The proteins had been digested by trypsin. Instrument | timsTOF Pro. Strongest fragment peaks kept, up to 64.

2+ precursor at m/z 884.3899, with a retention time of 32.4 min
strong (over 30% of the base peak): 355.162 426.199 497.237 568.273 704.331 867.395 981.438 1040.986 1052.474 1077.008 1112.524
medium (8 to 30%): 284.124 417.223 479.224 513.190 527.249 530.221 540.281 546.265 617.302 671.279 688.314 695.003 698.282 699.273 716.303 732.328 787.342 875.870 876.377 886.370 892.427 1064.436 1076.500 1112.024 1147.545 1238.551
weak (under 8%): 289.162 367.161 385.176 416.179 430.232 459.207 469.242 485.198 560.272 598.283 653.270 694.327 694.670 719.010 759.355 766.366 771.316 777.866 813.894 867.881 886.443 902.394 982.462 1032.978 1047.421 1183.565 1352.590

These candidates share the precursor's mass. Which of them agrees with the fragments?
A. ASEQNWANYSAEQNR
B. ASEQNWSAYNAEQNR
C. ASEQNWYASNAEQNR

Select A (ASEQNWANYSAEQNR).

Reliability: 99%
Marked peaks:
704.33  y6
1052.47  y9
867.40  y7
981.44  y8
699.27  b6-NH3
716.30  b6
617.30  y5
1238.55  y10
530.22  b5
546.27  y4
787.34  b7
732.33  y12-NH3++
417.22  y3
1064.44  b9
513.19  b5-NH3
875.87  prec-NH3++
698.28  b6-H2O
416.18  b4
1352.59  y11
1047.42  b9-NH3
289.16  y2